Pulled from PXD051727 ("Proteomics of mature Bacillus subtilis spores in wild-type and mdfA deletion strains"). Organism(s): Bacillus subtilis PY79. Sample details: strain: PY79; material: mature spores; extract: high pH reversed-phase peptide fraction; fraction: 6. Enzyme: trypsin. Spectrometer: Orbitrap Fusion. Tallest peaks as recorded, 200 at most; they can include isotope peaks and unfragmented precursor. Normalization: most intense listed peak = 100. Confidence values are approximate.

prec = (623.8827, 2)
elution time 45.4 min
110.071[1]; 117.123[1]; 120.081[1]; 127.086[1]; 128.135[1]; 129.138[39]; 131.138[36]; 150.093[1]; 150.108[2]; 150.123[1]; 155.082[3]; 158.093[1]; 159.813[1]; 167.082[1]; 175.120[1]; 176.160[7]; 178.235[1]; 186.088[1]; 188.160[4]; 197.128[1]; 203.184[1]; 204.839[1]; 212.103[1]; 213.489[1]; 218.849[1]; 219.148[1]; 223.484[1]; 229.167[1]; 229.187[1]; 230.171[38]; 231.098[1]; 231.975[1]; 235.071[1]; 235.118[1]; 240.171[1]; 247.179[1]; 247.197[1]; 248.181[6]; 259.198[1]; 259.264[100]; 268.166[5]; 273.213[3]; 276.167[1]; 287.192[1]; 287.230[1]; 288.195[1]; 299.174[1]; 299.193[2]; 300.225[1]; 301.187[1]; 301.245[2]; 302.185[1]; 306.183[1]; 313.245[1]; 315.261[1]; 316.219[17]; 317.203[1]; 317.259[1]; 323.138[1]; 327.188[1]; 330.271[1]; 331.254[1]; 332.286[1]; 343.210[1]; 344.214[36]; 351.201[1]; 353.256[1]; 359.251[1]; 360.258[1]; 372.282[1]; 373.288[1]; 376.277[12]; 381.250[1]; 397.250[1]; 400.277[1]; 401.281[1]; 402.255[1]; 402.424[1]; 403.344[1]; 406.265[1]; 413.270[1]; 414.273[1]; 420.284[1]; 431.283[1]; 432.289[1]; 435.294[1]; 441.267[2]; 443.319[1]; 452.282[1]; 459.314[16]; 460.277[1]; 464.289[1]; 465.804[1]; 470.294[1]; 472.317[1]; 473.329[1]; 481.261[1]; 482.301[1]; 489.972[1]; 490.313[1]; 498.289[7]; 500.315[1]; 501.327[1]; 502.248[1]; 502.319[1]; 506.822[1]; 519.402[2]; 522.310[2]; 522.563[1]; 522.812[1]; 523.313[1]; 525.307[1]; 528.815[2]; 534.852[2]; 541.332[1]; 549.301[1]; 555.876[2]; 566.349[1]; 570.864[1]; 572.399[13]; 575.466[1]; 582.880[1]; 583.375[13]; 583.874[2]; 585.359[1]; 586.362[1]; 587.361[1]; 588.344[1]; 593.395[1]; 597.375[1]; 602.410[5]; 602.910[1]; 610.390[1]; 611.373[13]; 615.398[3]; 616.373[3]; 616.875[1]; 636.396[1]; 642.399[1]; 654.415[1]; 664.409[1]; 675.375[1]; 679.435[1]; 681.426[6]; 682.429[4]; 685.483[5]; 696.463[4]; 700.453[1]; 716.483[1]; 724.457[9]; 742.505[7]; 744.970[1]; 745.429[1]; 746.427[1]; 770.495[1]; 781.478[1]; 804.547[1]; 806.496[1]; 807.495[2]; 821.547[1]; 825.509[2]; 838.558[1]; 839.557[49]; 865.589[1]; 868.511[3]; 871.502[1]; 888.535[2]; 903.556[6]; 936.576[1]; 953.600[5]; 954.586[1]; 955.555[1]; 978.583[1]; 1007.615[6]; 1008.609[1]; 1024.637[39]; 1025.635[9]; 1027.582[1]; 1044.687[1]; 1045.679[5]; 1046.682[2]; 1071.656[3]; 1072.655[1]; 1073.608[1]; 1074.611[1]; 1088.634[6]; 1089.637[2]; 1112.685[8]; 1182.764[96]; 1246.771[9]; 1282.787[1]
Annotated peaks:
ion	m/z
reporter ion	128.14
reporter ion	129.14
reporter ion	131.14
intact tag	230.17
a1+	316.22
b1+	344.21
y1-NH3+	359.25
y1-NH3+ M+1	360.26
y1+	376.28
a2+	413.27
y6-CH4SO++	420.28
b2+	441.27
y6++	452.28
y2-CH4SO+	459.31
a3+	470.29
b3-NH3+	481.26
b3+	498.29
y3-CH4SO+	572.40
a4+	583.38
b4+	611.37
y3+	636.40
y4-CH4SO+	685.48
a5+	696.46
b5+	724.46
y5-CH4SO+	742.51
y5+	806.50
b6-CH4SO+	807.50
y6-CH4SO+	839.56
y6+	903.56
prec+	1246.77
Leading candidate: [TMT6plex]-NPGLLM[Oxidation]K[TMT6plex] (99%)
Chemical formula: C50[13C]8H101N11[15N]2O14S
Precursor mass error: -1.0 ppm
Bonds covered: 6 of 6
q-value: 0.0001
Protein: AB hydrolase superfamily protein YvaM (yvaM, O32234)
Position in protein: 141-147
Species: Bacillus subtilis
Residues whose order the peaks leave open: none